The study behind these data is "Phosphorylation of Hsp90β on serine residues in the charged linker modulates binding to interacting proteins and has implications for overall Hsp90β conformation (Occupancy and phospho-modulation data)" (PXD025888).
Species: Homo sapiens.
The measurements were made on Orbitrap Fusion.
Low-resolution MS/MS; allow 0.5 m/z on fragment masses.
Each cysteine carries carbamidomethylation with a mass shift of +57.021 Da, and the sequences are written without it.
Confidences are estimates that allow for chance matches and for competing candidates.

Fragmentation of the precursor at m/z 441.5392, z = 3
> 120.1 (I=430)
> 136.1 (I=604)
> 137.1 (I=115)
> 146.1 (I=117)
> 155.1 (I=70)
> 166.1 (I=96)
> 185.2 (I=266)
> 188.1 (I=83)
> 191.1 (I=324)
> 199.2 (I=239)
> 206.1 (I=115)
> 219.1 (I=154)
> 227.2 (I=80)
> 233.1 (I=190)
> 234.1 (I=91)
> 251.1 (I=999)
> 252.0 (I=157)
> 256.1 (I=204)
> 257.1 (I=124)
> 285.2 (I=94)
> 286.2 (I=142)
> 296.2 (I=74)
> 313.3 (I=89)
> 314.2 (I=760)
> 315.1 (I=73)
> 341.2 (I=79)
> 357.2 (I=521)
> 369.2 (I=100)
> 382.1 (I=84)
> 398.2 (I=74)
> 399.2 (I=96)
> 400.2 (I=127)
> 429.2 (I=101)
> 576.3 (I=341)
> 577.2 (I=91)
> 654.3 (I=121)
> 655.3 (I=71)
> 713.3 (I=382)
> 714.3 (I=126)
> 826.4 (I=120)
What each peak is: 185.2 -> y1, 314.2 -> y2, 429.2 -> y3, 576.3 -> y4, 713.3 -> y5, 357.2 -> y5++, 826.4 -> y6, 296.2 -> y2-H2O, 251.1 -> a2, 120.1 -> imm. F, 136.1 -> imm. Y, 577.2 -> y4 iso1, 714.3 -> y5 iso1
Assignment: DYAFIHFDER(+10.01)
Conf.: high
Also possible: none
Mods: a heavy SILAC label on R10
Elemental formula: C55[13C]6H81N11[15N]4O18
Matched intensity: 59%